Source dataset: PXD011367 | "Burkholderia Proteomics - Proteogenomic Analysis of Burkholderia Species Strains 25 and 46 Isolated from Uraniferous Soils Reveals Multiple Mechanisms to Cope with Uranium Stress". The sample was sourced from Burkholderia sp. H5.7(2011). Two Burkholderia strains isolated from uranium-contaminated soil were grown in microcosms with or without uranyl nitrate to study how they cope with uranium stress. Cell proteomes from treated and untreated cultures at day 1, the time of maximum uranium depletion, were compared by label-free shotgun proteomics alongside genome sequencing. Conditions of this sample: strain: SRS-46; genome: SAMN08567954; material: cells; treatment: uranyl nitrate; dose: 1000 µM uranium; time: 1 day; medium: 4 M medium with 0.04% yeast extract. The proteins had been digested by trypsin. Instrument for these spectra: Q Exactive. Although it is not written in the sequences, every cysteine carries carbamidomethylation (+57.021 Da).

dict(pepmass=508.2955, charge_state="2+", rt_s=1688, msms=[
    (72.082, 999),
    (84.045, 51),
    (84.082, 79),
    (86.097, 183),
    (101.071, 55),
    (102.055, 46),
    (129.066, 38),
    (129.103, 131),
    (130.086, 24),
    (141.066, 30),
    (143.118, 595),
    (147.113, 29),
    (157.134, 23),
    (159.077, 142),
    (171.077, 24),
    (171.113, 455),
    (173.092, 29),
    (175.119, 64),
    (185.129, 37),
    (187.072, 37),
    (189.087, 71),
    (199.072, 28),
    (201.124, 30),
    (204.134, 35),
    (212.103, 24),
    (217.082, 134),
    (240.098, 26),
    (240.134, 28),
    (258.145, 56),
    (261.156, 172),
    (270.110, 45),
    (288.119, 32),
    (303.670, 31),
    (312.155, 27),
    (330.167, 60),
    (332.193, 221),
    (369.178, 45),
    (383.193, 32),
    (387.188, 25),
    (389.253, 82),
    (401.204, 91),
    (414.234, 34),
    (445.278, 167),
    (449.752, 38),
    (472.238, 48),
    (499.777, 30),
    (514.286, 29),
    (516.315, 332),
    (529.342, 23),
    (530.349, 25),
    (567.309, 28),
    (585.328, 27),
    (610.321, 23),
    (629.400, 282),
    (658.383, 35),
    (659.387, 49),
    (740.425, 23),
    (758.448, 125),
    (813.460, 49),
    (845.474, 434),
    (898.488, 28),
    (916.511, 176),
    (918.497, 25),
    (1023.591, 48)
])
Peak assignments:
| m/z | ion |
|---|---|
| 147.113 | y1 |
| 204.134 | y2 |
| 261.156 | y3 |
| 332.193 | y4 |
| 445.278 | y5 |
| 516.315 | y6 |
| 629.400 | y7 |
| 758.448 | y8 |
| 845.474 | y9 |
| 916.511 | y10 |
| 171.113 | b2 |
| 258.145 | b3 |
| 387.188 | b4 |
| 129.103 | y1-H2O |
| 130.086 | y1-NH3 |
| 740.425 | y8-H2O |
| 414.234 | y9-H2O^2+ |
| 449.752 | y10-H2O^2+ |
| 240.134 | b3-H2O |
| 369.178 | b4-H2O |
| 143.118 | a2 |
| 499.777 | precursor-NH3^2+ |
| 101.071 | internal AG-CO |
| 129.066 | internal AG |
| 141.066 | internal AS-H2O |
| 157.134 | internal IA-CO |
| 159.077 | internal AS |
| 185.129 | internal IA |
| 189.087 | internal SE-CO |
| 199.072 | internal SE-H2O |
| 217.082 | internal SE |
| 270.110 | internal ASE-H2O |
| 288.119 | internal ASE |
| 312.155 | internal SEI-H2O |
| 330.167 | internal SEI |
| 401.204 | internal ASEI |
| 72.082 | imm V |
| 84.045 | imm E-H2O |
| 84.082 | imm K-NH3 |
| 86.097 | imm L/I |
| 102.055 | imm E |
Possible identities:
  VASEIALAGGK - confident, 99%
Mods: none
Calculated monoisotopic mass: 1014.5710 Da
Matched intensity: 87%
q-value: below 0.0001
Precursor neutral mass: 1014.576 Da